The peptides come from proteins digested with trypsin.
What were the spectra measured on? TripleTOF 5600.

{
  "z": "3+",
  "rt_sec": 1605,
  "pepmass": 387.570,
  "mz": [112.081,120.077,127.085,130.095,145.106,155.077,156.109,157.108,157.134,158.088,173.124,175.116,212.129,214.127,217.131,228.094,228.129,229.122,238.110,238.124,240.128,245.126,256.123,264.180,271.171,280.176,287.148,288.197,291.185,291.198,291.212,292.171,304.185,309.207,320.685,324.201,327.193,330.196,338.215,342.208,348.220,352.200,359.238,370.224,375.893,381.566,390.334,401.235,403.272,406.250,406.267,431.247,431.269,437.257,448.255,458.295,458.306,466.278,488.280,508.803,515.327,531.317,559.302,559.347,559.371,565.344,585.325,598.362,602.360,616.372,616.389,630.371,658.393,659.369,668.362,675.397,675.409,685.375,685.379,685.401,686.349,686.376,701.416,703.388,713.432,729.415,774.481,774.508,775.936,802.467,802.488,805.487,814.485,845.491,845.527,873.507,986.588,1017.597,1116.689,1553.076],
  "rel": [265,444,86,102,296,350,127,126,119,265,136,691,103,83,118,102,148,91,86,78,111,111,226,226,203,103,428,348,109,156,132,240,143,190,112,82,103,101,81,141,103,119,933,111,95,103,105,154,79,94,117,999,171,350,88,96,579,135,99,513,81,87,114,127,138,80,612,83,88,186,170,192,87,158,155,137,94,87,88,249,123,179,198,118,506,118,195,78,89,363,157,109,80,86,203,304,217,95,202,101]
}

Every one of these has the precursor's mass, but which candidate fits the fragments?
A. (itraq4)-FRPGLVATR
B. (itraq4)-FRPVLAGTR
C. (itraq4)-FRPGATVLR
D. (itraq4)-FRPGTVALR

Option: D; peptide: (itraq4)-FRPGTVALR.

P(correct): 99%
Labelled peaks:
431.247,b2-NH3
359.238,y3
175.116,y1
585.325,b4-NH3
458.306,y4
713.432,y7
802.467,b6
437.257,b7^2
873.507,b7
685.401,b5-H2O
264.180,a1
986.588,b8
616.372,y6
686.376,b5-NH3
342.208,y3-NH3
559.347,y5
157.108,y1-H2O
352.200,b5^2
703.388,b5
381.566,precursor-H2O^3
348.220,y7-H2O^2
602.360,b4
598.362,y6-H2O